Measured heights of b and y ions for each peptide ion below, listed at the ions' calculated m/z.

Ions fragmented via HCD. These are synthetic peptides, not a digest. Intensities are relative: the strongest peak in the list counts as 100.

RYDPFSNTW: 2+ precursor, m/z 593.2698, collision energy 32
205.097	44	y1
306.145	27	y2
320.172	5	b2
383.680	2	b6^2+
435.199	100	b3
491.225	8	b8^2+
532.251	23	b4
679.320	47	b5
751.341	2	y6
766.352	32	b6
880.395	59	b7
981.442	28	b8

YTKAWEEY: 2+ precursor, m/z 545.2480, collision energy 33
182.081	100	y1
265.118	9	b2
311.124	3	y2
393.213	4	b3
464.250	9	b4
650.330	8	b5
779.372	15	b6
825.378	17	y6
908.415	16	b7
926.425	10	y7

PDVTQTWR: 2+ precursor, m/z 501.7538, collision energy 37
175.119	24	y1
213.087	100	b2
312.155	11	b3
361.198	10	y2
413.203	2	b4
462.246	16	y3
590.305	22	y4
691.352	64	y5
790.421	54	y6
905.448	74	y7

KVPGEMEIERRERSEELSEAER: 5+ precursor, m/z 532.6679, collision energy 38
175.119	63	y1
228.171	9	b2
304.162	9	y2
375.199	29	y3
504.241	14	y4
549.612	15	y13^3+
591.273	25	y5
603.291	9	y10^2+
630.321	9	y15^3+
673.335	5	y16^3+
704.357	14	y6
717.015	15	y17^3+
760.029	25	y18^3+
779.036	100	y19^3+
811.387	12	y20^3+
833.400	6	y7
1049.475	6	y9

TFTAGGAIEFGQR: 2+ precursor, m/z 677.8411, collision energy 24
175.119	38	y1
249.123	100	b2
350.171	38	b3
360.199	50	y3
421.208	25	b4
507.267	75	y4
553.783	25	y11^2+
636.310	100	y5
749.394	25	y6
877.453	25	y8
934.474	62	y9
995.483	12	b10
1005.511	38	y10
1106.559	38	y11

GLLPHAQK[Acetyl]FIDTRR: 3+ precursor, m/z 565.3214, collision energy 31
171.113	7	b2
175.119	4	y1
216.638	7	y3^2+
284.197	2	b3
432.268	5	y3
547.295	1	y4
553.309	3	y8^2+
588.828	22	y9^2+
657.357	18	y10^2+
705.884	100	y11^2+
762.426	9	y12^2+

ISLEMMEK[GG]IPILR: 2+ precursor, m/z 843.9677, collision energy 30
175.119	13	y1
201.123	11	b2
288.203	7	y2
314.207	4	b3
443.250	14	b4
498.340	100	y4
557.326	5	y8^2+
574.291	6	b5
611.424	25	y5
622.846	10	y9^2+
687.368	7	y10^2+
705.331	3	b6
743.910	10	y11^2+
787.426	15	y12^2+
834.374	6	b7
853.562	31	y6
982.604	50	y7
1076.511	15	b8
1113.645	64	y8
1189.596	14	b9
1244.685	43	y9
1373.728	18	y10

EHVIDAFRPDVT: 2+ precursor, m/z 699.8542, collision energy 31
110.071	6	imm. H
120.066	3	y1
219.134	1	y2
267.109	100	b2
366.177	71	b3
431.214	8	y4
479.261	6	b4
587.315	8	y5
590.791	7	b10^2+
594.288	5	b5
635.333	14	y11^2+
640.325	5	b11^2+
665.325	3	b6
734.383	10	y6
805.420	28	y7
812.394	1	b7
920.447	46	y8
968.495	3	b8
1033.531	71	y9
1132.600	50	y10
1180.575	1	b10

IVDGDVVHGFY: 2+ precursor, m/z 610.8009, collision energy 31
182.081	18	y1
213.160	61	b2
328.187	11	b3
329.150	2	y2
386.171	2	y3
500.235	3	b5
523.230	75	y4
599.304	2	b6
622.298	16	y5
721.367	8	y6
836.394	4	y7
892.452	2	b9
893.415	22	y8
1008.442	100	y9
1039.521	2	b10

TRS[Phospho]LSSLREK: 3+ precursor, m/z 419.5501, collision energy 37
147.113	30	y1
213.081	10	b3^2+
258.156	36	b2
273.174	11	y4^2+
316.690	18	y5^2+
425.154	19	b3
432.257	38	y3
545.341	55	y4
632.373	100	y5
719.405	43	y6

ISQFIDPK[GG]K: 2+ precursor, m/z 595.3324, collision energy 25
147.113	7	y1
201.123	13	b2
329.182	20	b3
357.711	2	y5^2+
389.251	3	y2
476.250	33	b4
486.303	73	y3
495.274	33	y7^2+
538.790	35	y8^2+
589.334	10	b5
601.330	68	y4
704.361	13	b6
714.414	74	y5
861.483	100	y6
989.541	18	y7
1043.552	7	b8
1076.573	33	y8

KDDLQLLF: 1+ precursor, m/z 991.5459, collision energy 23
472.240	4	b4
520.313	3	y4
600.299	13	b5
713.383	46	b6
826.467	100	b7

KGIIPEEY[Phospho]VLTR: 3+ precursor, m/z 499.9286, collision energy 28
175.119	24	y1
276.167	33	y2
299.208	10	b3
389.251	57	y3
412.292	100	b4
488.319	42	y4
543.747	58	y8^2+
638.387	27	b6
731.349	52	y5
767.430	12	b7
860.391	23	y6
1010.459	26	b8